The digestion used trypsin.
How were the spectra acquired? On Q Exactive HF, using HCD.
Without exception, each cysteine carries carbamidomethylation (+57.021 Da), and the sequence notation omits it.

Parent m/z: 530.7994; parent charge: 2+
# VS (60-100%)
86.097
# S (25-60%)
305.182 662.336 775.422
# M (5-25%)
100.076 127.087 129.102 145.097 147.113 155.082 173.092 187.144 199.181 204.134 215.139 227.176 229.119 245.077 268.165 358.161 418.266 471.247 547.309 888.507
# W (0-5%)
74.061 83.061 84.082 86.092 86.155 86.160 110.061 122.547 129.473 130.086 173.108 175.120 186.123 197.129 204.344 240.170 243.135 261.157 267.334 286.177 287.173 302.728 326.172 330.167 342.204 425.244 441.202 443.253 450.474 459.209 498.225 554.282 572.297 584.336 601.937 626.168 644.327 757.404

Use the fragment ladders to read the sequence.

The precursor at m/z 530.7994 with charge 2+ has a neutral mass of 1059.584 Da.

The y ladder begins at 19.018 (water plus a proton) and is read from the C-terminus:
y1 147.113: +128.095 = K
y2 204.134: +57.021 = G
y3 305.182: +101.048 = T
y4 418.266: +113.084 = L/I
y5 547.309: +129.043 = E
y6 662.336: +115.027 = D
y7 775.422: +113.086 = L/I
y8 888.507: +113.085 = L/I
Final y -> MH+: 172.08 = tentatively A + T, order unknown

Beginning at a proton (1.007), read the b ions from the N-terminus:
b2 173.092: +172.085 = tentatively A + T, order unknown
b3 286.177: +113.085 = L/I

Reading, N- to C-terminus: (172.085 Da)LLDELTGK (unresolved stretches are given as masses). L stands for leucine or isoleucine, which have the same mass.

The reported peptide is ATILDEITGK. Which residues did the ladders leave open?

AT accounts for the 172.085 gap (calc. 172.085).
The peptide's calculated mass is 1059.581 Da.

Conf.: 0.99
Assignments:
* 74.061 = immonium T
* 84.082 = immonium K-NH3
* 86.097 = immonium L/I
* 129.102 = y1-H2O
* 130.086 = y1-NH3
* 145.097 = a2
* 147.113 = y1
* 155.082 = b2-H2O
* 173.092 = b2
* 186.123 = y2-H2O
* 187.144 = internal-TI-CO
* 197.129 = internal-TI-H2O
* 199.181 = internal-IL-CO
* 204.134 = y2
* 215.139 = internal-TI
* 227.176 = internal-IL
* 229.119 = internal-LD
* 243.135 = internal-EI
* 245.077 = internal-DE
* 268.165 = b3-H2O
* 286.177 = b3
* 287.173 = y3-H2O
* 305.182 = y3
* 342.204 = internal-ILD
* 358.161 = internal-LDE
* 418.266 = y4
* 443.253 = internal-TILD
* 459.209 = internal-DEIT
* 471.247 = internal-ILDE
* 547.309 = y5
* 644.327 = y6-H2O
* 662.336 = y6
* 757.404 = y7-H2O
* 775.422 = y7
* 888.507 = y8